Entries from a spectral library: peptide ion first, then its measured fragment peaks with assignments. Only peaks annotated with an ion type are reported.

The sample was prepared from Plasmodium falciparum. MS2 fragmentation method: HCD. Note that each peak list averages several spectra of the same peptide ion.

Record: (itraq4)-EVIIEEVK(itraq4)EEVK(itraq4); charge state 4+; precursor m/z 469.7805
145.109	23	cleaved tag
215.140	6	internal IE-CO
231.099	5	internal EE-CO
241.083	6	internal EE-H2O
243.135	4	internal IE
246.158	9	a1
259.094	7	internal EE
274.154	46	b1
291.216	63	y1
345.228	11	a2
373.222	100	b2
390.286	33	y2
402.249	7	internal K(itraq4)E
458.312	18	a3
460.789	36	y5^2
486.307	98	b3
501.318	13	y3-H2O
510.324	29	y6^2
519.330	8	y3
531.293	4	internal K(itraq4)EE
565.840	15	y7-H2O^2
574.846	21	y7^2
599.393	15	b4
630.362	33	y4-H2O
639.367	22	y8^2
648.372	11	y4
695.909	3	y9^2
Chance of being right: 0.99

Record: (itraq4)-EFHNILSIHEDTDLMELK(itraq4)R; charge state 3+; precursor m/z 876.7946
110.071	35	immonium H
145.108	13	cleaved tag
246.156	8	a1
252.109	10	internal HN
274.151	10	b1
279.643	8	b3^2
285.134	17	internal FH
336.665	38	b4^2
393.207	17	b5^2
399.178	16	internal FHN
421.220	30	b2
447.316	11	y2
467.287	42	y6^2
484.259	21	b7-H2O^2
530.284	42	a3
558.279	54	b3
560.399	36	y3
575.324	31	y8^2
618.335	11	b9^2
632.837	9	y9^2
644.327	10	a4
672.321	100	b4
682.856	9	b10^2
689.441	22	y4
697.360	9	y10^2
740.374	10	b11^2
757.407	10	a5
765.888	35	y11^2
785.405	47	b5
820.488	21	y5
848.406	14	b13^2
865.947	11	y13^2
870.789	10	parent-H2O^3
898.490	25	b6
922.487	12	y14^2
933.567	42	y6
967.510	19	b7-H2O
1149.649	7	y8
Chance of being right: 0.99

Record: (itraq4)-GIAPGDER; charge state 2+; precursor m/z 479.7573
145.107	9	cleaved tag
158.092	11	y1-NH3
174.134	12	a1
175.119	46	y1
202.130	25	b1
270.109	10	internal PGD
286.151	13	y2-H2O
287.135	20	y5^2
287.220	17	a2
304.161	100	y2
315.215	32	b2
358.257	8	a3
386.252	43	b3
470.750	10	parent-H2O^2
540.328	5	b5
556.236	10	y5-NH3
573.263	49	y5
644.300	27	y6
655.354	51	b6
757.385	10	y7
Chance of being right: 0.99

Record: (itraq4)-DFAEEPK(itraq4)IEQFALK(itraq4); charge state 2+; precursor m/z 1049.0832
145.108	25	cleaved tag
260.136	22	b1
291.216	100	y1
404.300	40	y2
407.206	25	b2
475.337	20	y3
478.242	34	b3
607.286	49	b4
622.406	19	y4
681.426	50	y9^2
708.334	13	a5
733.439	10	y5-NH3
736.326	58	b5
736.942	13	y10-H2O^2
738.386	12	b10^2
740.441	12	internal PK(itraq4)IEQ
750.463	11	y5
811.922	15	b11^2
847.442	15	b12^2
879.508	20	y6
919.524	41	y13^2
992.592	12	y7
1105.576	11	b7
1361.843	47	y9
Chance of being right: 0.99

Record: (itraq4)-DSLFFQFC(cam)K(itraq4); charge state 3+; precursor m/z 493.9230
133.044	6	immonium C(cam)
145.108	17	cleaved tag
201.124	17	internal SL
226.129	5	y2^2
260.137	11	b1
276.135	11	internal FQ
291.216	75	y1
347.170	26	b2
432.259	39	a3
434.219	6	y2-NH3
442.241	16	b3-H2O
451.247	79	y2
460.254	100	b3
579.327	37	a4
598.316	61	y3
607.322	85	b4
709.348	37	y4-NH3
726.388	9	a5
754.394	13	b5
Chance of being right: 0.99

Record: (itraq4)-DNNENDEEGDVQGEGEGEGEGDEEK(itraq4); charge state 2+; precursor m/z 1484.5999
260.136	24	b1
291.215	100	y1
420.259	34	y2
488.224	58	b3
531.292	29	y3-H2O
549.301	58	y3
589.269	20	a4
617.266	48	b4
721.349	57	y5
731.309	36	b5
846.335	69	b6
907.414	58	y7
975.377	29	b7
1093.475	47	y9
1276.462	42	b10
1279.540	31	y11
Chance of being right: 0.99